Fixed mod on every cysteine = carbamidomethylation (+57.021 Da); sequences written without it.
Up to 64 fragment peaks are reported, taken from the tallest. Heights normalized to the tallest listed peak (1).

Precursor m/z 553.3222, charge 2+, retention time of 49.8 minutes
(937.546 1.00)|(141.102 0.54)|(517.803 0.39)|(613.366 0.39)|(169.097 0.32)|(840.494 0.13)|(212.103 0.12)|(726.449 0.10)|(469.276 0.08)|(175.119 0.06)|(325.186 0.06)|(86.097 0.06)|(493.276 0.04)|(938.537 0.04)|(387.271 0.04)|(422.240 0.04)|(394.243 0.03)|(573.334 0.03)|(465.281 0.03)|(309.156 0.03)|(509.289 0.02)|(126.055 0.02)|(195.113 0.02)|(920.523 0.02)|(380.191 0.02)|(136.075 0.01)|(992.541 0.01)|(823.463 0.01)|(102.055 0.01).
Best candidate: APPNLPELVR
Confidence: confident, 99%
Competing matches: -
PTMs: none; Bonds covered: 7 of 9; Neutral mass: 1104.630 Da; Order taken from the database: P6-E7, L8-V9
Matched peaks: immonium L/I 86.097, immonium E 102.055, a2 141.102, b2 169.097, y1 175.119, PP internal 195.113, PN internal 212.103, PPN internal 309.156, PNL internal 325.186, b4 380.191, y3 387.271, PPNL internal 422.240, a5 465.281, y8^2 469.276, b5 493.276, y9-NH3^2 509.289, y9^2 517.803, y5 613.366, y6 726.449, y7-NH3 823.463, y7 840.494, y8-NH3 920.523, y8 937.546

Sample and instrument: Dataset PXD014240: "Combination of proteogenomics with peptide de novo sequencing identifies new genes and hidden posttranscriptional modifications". Sample from Sordaria macrospora. Sample details: strain: R19027 (wild type); genotype: wild type; genome: PRJNA391581; material: mycelium; time: 7 days; medium: BMM liquid medium; method: trypsin digestion, pH 8. The protein sample was treated with trypsin for digestion.